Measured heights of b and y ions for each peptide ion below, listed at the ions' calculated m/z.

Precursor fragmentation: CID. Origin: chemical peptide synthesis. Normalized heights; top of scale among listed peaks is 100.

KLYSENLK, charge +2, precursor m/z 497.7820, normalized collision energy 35
'147.113','2' y1
'242.186','7' b2
'260.197','3' y2
'374.240','9' y3
'405.250','5' b3
'424.729','3' b7^2
'433.735','3' y7^2
'590.314','19' y5
'621.324','5' b5
'735.367','5' b6
'753.378','100' y6
'848.451','16' b7
'866.462','90' y7

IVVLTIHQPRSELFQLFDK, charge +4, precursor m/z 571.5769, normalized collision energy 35
'213.160','31' b2
'522.292','15' y4
'620.332','15' y15^3
'650.351','8' y5
'724.072','100' y18^3
'743.941','31' b13^2
'817.475','15' b14^2
'881.504','15' b15^2
'929.994','8' y15^2

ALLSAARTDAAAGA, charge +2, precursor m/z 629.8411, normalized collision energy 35
'218.114','7' y3
'289.151','5' y4
'298.213','2' b3
'342.214','2' b7^2
'360.188','3' y5
'385.245','1' b4
'450.251','1' b9^2
'456.282','4' b5
'475.215','2' y6
'481.239','1' y11^2
'485.769','9' b10^2
'521.288','60' b11^2
'527.319','4' b6
'537.781','2' y12^2
'556.807','100' b12^2
'576.262','18' y7
'585.317','63' b13^2
'594.323','5' y13^2
'683.420','7' b7
'732.363','5' y8
'784.468','5' b8
'803.401','6' y9
'899.495','8' b9
'961.470','1' y11
'970.532','21' b10
'1041.569','36' b11
'1112.606','8' b12